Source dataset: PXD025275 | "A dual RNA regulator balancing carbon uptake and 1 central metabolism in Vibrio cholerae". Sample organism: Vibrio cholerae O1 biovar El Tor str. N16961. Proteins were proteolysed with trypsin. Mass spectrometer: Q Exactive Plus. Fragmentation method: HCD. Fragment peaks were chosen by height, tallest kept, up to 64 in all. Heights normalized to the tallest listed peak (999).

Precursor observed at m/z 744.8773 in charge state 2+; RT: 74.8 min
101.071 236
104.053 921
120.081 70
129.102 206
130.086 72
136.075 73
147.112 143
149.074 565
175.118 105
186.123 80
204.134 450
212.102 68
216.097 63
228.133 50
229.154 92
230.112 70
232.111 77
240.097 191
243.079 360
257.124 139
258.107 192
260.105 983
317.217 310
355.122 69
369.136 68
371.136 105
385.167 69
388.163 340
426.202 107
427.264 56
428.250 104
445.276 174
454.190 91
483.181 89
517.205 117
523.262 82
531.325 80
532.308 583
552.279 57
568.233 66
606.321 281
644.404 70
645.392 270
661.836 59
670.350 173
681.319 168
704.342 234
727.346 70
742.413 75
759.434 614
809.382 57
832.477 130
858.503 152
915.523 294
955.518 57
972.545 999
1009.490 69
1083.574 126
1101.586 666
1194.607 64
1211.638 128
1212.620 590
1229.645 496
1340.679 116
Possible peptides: {"MQQEGGVNLSQLGK": 0.99}
Modifications: none
Monoisotopic mass: 1487.7402 Da
Precursor mass error: -0.1 ppm
Intensity explained: 81%
Cleavages seen: 12 of 13
Source protein: Methyl-accepting chemotaxis protein (VC_2286, Q9KPS6)
Position in protein: 187-200
Protein's organism: Vibrio cholerae
Observed mass: 1487.740 Da
Residues the ladder does not order: M1-Q2
Interpreted peaks:
101.071 236 Q immonium
104.053 921 M immonium
120.081 70 ?
129.102 206 y1-H2O
130.086 72 y1-NH3
136.075 73 ?
147.112 143 y1
149.074 565 ?
175.118 105 ?
186.123 80 y2-H2O
204.134 450 y2
212.102 68 ?
216.097 63 int SQ
228.133 50 int NL
229.154 92 ?
230.112 70 int QE-CO
232.111 77 a2
240.097 191 int QE-H2O
243.079 360 b2-NH3
257.124 139 int QQ
258.107 192 int QE
260.105 983 b2
317.217 310 y3
355.122 69 ?
369.136 68 ?
371.136 105 b3-NH3
385.167 69 ?
388.163 340 b3
426.202 107 ?
427.264 56 y4-H2O
428.250 104 y4-NH3
445.276 174 y4
454.190 91 ?
483.181 89 ?
517.205 117 b4
523.262 82 ?
531.325 80 ?
532.308 583 y5
552.279 57 ?
568.233 66 ?
606.321 281 y12-H2O²⁺
644.404 70 ?
645.392 270 y6
661.836 59 ?
670.350 173 y13-H2O²⁺
681.319 168 ?
704.342 234 ?
727.346 70 ?
742.413 75 y7-NH3
759.434 614 y7
809.382 57 ?
832.477 130 ?
858.503 152 y8
915.523 294 y9
955.518 57 y10-NH3
972.545 999 y10
1009.490 69 ?
1083.574 126 y11-H2O
1101.586 666 y11
1194.607 64 ?
1211.638 128 y12-H2O
1212.620 590 y12-NH3
1229.645 496 y12
1340.679 116 y13-NH3